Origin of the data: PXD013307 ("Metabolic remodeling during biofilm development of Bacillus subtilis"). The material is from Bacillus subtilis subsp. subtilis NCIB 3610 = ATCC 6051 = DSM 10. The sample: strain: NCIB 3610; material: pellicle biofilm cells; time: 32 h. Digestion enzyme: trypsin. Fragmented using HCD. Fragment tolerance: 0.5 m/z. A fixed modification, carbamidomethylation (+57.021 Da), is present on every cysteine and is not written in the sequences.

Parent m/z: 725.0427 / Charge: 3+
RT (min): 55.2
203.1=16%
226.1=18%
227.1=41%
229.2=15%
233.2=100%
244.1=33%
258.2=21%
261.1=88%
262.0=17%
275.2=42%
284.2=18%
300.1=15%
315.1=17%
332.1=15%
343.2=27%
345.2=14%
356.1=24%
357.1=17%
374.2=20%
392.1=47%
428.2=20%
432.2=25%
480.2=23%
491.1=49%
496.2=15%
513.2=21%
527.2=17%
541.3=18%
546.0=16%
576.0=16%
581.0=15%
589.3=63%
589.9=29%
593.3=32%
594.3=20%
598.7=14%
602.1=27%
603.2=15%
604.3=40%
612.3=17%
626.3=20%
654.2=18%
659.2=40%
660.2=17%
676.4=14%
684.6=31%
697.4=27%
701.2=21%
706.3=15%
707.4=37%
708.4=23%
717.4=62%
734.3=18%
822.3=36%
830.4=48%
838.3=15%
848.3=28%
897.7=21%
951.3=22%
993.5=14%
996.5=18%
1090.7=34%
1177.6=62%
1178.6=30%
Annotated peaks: 262.0 y2; 432.2 y4; 602.1 y6; 659.2 y7; 822.3 y8; 951.3 y9; 1177.6 y11; 589.3 y11(2+); 428.2 b5; 541.3 b6; 654.2 b7; 996.5 b11; 676.4 b14(2+); 527.2 y5-H2O; 513.2 a6; 626.3 a7; 660.2 y7 iso1; 1178.6 y11 iso1
Call: AGELGLLGADVPEEYGGLGLDK 99%
Modified residues: none
Chemical formula: C96H153N23O34
Calculated monoisotopic mass: 2172.0950 Da
Explained intensity: 27%
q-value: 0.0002
Observed mass: 2172.106 Da
Residues whose order the peaks leave open: A1-G5, G8-V11, P12-E13, G17-L18, G19-L20, D21-K22